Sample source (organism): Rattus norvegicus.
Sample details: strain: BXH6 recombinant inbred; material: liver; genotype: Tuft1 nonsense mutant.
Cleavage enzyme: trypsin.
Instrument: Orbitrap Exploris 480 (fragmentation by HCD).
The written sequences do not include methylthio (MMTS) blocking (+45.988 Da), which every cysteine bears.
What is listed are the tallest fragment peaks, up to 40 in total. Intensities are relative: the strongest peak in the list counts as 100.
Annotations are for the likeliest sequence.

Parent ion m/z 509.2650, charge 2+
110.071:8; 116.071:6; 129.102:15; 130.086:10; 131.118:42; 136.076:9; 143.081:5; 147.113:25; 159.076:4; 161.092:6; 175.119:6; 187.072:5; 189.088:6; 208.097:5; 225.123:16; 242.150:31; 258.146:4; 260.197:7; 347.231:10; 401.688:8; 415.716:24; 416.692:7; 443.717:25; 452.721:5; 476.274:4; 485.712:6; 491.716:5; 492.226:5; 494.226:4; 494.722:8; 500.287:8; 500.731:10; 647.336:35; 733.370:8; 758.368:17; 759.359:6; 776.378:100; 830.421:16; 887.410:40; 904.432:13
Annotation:
* 147.113 = y1
* 260.197 = y2
* 347.231 = y3
* 476.274 = y4
* 647.336 = y6
* 776.378 = y7
* 904.432 = y8
* 452.721 = y8^2
* 242.150 = b2
* 129.102 = y1-H2O
* 130.086 = y1-NH3
* 758.368 = y7-H2O
* 759.359 = y7-NH3
* 887.410 = y8-NH3
* 443.717 = y8-H2O^2
* 225.123 = b2-NH3
* 159.076 = int EG-CO
* 187.072 = int EG
Top hit: LQEGNESLK, confident
PTMs: none; Monoisotopic mass: 1016.5138 Da; Precursor error: +1.6 ppm; Cleavages seen: 7 of 8; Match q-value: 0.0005; Neutral mass: 1016.515 Da